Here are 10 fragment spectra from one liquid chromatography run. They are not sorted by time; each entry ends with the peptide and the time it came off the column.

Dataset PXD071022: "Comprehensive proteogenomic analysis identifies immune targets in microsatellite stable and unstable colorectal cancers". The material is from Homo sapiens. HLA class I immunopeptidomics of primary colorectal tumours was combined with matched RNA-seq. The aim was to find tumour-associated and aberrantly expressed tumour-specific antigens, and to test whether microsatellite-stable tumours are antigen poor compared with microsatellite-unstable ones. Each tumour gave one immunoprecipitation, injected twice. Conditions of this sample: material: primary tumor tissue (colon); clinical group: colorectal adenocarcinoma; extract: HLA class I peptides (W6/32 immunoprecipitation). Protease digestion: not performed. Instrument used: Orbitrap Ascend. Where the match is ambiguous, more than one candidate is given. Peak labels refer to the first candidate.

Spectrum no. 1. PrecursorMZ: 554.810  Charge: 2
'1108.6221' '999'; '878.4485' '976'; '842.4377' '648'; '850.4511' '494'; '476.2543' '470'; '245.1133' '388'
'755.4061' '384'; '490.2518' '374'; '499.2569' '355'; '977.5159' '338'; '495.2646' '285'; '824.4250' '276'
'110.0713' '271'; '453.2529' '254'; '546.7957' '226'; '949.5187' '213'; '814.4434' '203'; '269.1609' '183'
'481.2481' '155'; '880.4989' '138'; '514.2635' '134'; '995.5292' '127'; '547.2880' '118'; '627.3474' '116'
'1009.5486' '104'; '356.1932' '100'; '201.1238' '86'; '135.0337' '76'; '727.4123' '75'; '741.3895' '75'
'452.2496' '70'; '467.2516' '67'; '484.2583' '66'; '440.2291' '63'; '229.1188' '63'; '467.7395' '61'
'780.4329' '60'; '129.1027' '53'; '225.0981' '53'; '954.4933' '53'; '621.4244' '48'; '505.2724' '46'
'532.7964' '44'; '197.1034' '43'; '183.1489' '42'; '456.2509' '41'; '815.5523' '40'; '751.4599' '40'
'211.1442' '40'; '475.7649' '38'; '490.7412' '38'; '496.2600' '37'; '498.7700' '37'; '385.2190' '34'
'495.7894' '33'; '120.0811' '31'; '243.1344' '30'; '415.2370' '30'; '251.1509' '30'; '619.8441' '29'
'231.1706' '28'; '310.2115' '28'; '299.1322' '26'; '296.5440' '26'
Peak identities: y2 at 231.1706; y6 at 751.4599; y7 at 880.4989; y8 at 1009.5486; y8++ at 505.2724; b2 at 229.1188; b5 at 627.3474; b6 at 741.3895; b7 at 878.4485; b8 at 977.5159; a2 at 201.1238; a7 at 850.4511; a8 at 949.5187; immonium H at 110.0713
Assignment: VEEIRNHVL
Confidence: probable, 95%
Retention time: 44.9 min

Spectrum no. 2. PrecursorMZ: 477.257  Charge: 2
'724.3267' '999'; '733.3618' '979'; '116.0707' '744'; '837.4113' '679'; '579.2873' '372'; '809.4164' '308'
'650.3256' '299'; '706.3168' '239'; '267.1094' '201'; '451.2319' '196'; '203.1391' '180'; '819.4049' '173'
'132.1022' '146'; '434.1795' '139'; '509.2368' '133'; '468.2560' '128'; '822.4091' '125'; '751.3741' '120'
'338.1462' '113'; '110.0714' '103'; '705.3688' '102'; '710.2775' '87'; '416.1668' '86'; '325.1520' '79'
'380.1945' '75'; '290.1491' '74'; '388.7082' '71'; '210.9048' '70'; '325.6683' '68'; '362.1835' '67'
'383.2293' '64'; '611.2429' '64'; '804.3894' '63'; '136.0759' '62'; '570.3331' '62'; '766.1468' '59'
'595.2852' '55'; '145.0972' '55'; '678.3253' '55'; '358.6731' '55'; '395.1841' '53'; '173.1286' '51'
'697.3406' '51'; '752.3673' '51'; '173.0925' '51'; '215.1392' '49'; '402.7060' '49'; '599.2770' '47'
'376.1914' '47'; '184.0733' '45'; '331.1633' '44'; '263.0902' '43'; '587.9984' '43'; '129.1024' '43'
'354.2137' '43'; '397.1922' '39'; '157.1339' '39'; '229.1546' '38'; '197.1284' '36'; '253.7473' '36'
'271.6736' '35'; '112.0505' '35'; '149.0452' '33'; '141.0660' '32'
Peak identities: y1 at 132.1022; y2 at 203.1391; b2 at 267.1094; b3 at 338.1462; b4 at 451.2319; b5 at 579.2873; b5++ at 290.1491; b6 at 650.3256; b6++ at 325.6683; b7 at 751.3741; b7++ at 376.1914; b8 at 822.4091; b7-H2O at 733.3618; b8-H2O++ at 402.7060; parent-H2O++ at 468.2560; immonium H at 110.0714
Assignment: HEALQATAL
Confidence: secure, 99%
Retention time: 50.1 min

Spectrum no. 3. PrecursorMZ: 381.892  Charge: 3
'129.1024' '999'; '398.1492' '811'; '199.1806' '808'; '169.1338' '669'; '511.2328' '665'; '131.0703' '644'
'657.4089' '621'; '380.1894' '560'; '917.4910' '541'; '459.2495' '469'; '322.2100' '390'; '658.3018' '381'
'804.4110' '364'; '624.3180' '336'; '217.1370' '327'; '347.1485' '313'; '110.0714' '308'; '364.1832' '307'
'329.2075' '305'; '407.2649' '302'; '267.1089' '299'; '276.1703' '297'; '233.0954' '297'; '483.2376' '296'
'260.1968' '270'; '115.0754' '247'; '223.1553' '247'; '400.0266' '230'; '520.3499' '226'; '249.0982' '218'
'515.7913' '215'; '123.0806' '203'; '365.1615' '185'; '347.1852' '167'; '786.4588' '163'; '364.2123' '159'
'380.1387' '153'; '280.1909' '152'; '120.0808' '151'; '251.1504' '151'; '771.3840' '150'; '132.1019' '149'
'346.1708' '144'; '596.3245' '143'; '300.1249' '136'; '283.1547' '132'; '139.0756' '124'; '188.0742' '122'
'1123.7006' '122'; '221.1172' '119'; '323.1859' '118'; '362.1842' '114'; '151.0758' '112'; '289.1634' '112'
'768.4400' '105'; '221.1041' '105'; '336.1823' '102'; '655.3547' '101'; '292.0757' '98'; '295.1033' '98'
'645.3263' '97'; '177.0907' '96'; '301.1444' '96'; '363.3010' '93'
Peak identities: y1 at 132.1019; y2 at 260.1968; y3 at 407.2649; y4 at 520.3499; y5 at 657.4089; y5++ at 329.2075; y7 at 917.4910; y7++ at 459.2495; y8++ at 515.7913; b5 at 624.3180; y6-H2O at 768.4400; a2 at 199.1806; a5 at 596.3245; int MEH-H2O at 380.1387; int MEH at 398.1492; int LMEH at 511.2328; immonium H at 110.0714; immonium F at 120.0808
Assignment: LLMEHIFKL
Confidence: secure, 99%
Retention time: 104.3 min

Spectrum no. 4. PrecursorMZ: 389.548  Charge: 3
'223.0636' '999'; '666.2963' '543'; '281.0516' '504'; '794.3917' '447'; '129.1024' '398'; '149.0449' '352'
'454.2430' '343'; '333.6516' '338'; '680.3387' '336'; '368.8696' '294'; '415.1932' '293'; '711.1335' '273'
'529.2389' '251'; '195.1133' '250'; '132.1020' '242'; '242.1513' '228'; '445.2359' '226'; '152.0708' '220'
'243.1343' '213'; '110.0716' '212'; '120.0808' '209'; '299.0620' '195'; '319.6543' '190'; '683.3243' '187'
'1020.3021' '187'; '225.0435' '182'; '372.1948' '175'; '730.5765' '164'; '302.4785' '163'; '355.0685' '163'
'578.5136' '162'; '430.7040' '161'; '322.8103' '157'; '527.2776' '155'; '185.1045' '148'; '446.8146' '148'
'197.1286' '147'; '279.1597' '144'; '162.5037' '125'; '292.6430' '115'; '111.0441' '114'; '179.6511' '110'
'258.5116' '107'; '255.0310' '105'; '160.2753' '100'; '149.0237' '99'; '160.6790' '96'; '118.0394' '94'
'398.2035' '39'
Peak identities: y1 at 132.1020; b3 at 415.1932; b4 at 529.2389; b5 at 666.2963; b5++ at 333.6516; b6 at 794.3917; b7++ at 454.2430; y2-H2O at 242.1513; y2-NH3 at 243.1343; b7-H2O++ at 445.2359; immonium H at 110.0716
Assignment: REENHKLQL
Confidence: secure, 99%
Retention time: 31.3 min

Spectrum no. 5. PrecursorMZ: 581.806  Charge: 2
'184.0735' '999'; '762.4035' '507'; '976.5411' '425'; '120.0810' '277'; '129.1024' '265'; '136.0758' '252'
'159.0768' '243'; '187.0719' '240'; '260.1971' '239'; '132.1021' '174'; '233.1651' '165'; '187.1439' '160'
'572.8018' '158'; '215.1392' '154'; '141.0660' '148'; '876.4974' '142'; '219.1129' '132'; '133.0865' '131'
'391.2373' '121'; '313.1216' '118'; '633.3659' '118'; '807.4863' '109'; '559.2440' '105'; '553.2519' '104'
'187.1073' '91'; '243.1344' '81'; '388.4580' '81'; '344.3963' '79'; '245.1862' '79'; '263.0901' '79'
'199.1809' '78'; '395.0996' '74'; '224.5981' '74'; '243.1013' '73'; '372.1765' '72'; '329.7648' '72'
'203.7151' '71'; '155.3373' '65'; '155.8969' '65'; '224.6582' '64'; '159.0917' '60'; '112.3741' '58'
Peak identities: y1 at 132.1021; y2 at 260.1971; y3 at 391.2373; y5 at 633.3659; y6 at 762.4035; y8 at 976.5411; b2 at 187.0719; a2 at 159.0768; parent-H2O++ at 572.8018; int LEE at 372.1765
Assignment: GETLEELMKL
Confidence: secure, 99%
Retention time: 111.0 min

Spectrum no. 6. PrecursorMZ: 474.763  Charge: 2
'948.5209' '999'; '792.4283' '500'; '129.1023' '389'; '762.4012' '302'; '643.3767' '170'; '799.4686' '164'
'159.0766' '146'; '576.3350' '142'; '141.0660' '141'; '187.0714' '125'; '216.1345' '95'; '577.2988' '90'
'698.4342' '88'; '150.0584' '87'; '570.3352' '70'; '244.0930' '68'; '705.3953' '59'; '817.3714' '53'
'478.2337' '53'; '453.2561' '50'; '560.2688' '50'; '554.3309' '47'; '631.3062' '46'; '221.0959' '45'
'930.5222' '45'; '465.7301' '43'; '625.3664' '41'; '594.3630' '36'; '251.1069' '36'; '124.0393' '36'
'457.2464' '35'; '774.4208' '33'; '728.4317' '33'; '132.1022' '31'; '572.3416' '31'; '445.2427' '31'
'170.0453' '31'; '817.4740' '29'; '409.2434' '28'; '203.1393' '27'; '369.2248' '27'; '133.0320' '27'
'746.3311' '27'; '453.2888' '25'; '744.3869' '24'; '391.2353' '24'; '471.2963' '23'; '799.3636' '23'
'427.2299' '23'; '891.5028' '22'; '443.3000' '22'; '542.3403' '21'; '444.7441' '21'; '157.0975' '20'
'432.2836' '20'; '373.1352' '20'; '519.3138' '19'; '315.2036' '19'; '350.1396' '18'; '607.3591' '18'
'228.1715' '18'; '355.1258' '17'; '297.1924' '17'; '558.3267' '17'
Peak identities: y1 at 150.0584; y2 at 221.0959; y3 at 350.1396; y4 at 478.2337; y5 at 577.2988; y6 at 705.3953; y7 at 792.4283; y8 at 891.5028; b2 at 157.0975; b5 at 471.2963; b7 at 728.4317; b8 at 799.4686; y7-H2O at 774.4208; b8-H2O++ at 391.2353; a2 at 129.1023; a3 at 216.1345; a5 at 443.3000; parent at 948.5209; int VSK-H2O at 297.1924; int VSK at 315.2036
Assignment: GVSKVKEAM
Confidence: secure, 99%
Retention time: 21.7 min

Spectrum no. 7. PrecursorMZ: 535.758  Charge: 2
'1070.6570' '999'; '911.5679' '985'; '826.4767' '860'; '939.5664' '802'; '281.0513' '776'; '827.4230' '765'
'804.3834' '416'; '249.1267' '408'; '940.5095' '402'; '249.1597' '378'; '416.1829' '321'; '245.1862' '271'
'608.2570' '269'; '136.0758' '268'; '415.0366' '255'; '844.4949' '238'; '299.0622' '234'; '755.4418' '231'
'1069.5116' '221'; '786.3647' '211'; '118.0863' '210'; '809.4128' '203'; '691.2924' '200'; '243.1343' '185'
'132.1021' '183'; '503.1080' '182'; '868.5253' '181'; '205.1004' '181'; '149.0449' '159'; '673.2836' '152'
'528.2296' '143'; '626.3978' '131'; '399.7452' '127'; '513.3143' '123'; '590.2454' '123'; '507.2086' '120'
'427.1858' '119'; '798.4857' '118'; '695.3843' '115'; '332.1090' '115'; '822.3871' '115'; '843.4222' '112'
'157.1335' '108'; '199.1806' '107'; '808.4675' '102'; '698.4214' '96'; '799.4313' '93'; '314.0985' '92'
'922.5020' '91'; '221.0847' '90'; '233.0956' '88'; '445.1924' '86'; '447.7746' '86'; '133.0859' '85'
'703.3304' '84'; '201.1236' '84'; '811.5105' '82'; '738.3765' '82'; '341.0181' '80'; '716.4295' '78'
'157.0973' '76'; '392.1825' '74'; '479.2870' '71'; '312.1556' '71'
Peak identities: y1 at 118.0863; y2 at 249.1267; b3 at 392.1825; b4 at 507.2086; b5 at 608.2570; b7 at 822.3871; b5-H2O at 590.2454; b6-H2O at 703.3304; b7-H2O at 804.3834; a2 at 249.1597; immonium Y at 136.0758
Assignment: YIDDTLTMV
Confidence: secure, 99%
Retention time: 92.3 min

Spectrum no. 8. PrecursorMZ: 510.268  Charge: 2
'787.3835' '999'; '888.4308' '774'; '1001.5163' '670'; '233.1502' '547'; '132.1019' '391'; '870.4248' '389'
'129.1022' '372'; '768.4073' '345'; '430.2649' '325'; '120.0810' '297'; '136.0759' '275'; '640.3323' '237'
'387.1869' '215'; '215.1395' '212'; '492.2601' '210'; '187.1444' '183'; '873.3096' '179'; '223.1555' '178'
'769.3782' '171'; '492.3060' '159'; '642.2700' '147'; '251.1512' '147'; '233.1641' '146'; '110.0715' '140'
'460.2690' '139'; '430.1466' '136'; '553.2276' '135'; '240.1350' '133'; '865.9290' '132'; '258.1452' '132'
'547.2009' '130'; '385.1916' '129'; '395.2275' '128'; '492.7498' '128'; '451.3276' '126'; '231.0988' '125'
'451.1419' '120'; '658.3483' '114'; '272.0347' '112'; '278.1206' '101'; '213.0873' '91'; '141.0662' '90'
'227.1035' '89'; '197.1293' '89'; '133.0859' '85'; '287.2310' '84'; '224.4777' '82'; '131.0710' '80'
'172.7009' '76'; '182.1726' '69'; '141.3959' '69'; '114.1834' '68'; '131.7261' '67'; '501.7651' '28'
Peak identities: y1 at 132.1019; y2 at 233.1502; b2 at 258.1452; b3 at 387.1869; b7 at 787.3835; b8 at 888.4308; y2-H2O at 215.1395; b2-H2O at 240.1350; b6-H2O at 640.3323; b7-H2O at 769.3782; b7-H2O++ at 385.1916; b8-H2O at 870.4248; int TE-H2O at 213.0873; int TE at 231.0988
Assignment: KEELGTETL
Confidence: secure, 99%
Retention time: 51.0 min

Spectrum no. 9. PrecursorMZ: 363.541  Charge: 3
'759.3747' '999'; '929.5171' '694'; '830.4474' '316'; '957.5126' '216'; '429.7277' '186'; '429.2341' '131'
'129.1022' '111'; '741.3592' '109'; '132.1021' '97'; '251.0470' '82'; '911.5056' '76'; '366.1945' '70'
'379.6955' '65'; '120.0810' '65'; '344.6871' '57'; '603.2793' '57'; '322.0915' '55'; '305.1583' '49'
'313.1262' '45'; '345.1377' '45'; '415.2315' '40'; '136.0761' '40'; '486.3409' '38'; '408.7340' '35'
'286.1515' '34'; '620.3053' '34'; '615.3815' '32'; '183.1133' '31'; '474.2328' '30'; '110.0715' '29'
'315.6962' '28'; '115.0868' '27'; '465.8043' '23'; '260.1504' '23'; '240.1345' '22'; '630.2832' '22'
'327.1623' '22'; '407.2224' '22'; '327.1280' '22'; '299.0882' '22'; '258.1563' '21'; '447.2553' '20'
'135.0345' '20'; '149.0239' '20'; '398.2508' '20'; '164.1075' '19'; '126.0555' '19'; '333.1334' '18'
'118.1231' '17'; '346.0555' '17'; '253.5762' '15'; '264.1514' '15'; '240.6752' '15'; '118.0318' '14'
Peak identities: y1 at 132.1021; y4 at 486.3409; y5 at 615.3815; b2 at 286.1515; b4 at 474.2328; b5 at 603.2793; b6 at 759.3747; b7++ at 429.7277; b8 at 957.5126; b6-H2O at 741.3592; a2 at 258.1563; a8 at 929.5171
Assignment: RETSERVVL
Confidence: secure, 99%
Retention time: 38.4 min

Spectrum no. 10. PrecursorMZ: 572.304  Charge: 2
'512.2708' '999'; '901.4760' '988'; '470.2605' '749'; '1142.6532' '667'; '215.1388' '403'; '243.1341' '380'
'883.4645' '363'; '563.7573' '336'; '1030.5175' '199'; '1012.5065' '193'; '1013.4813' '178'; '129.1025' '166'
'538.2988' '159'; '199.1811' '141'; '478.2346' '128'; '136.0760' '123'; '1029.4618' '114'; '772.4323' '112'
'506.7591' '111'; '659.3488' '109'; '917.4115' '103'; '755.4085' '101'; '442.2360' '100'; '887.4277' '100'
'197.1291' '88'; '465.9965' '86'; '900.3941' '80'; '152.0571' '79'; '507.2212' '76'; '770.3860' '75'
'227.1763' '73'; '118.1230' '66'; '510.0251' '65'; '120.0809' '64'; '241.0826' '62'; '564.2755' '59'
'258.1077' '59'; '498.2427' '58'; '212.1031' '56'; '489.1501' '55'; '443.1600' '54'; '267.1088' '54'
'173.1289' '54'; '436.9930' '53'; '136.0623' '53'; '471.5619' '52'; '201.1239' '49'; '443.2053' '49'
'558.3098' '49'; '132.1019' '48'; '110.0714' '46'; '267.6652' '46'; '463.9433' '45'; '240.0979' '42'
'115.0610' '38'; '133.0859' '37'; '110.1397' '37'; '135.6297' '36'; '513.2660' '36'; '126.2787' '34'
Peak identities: y1 at 132.1019; y5 at 659.3488; y6 at 772.4323; y7 at 901.4760; y8 at 1030.5175; b2 at 243.1341; b6 at 755.4085; b7 at 883.4645; b7++ at 442.2360; b8 at 1012.5065; b8++ at 506.7591; b8-NH3++ at 498.2427; a2 at 215.1388
Assignment: LEELRNQEL
Confidence: secure, 99%
Retention time: 54.9 min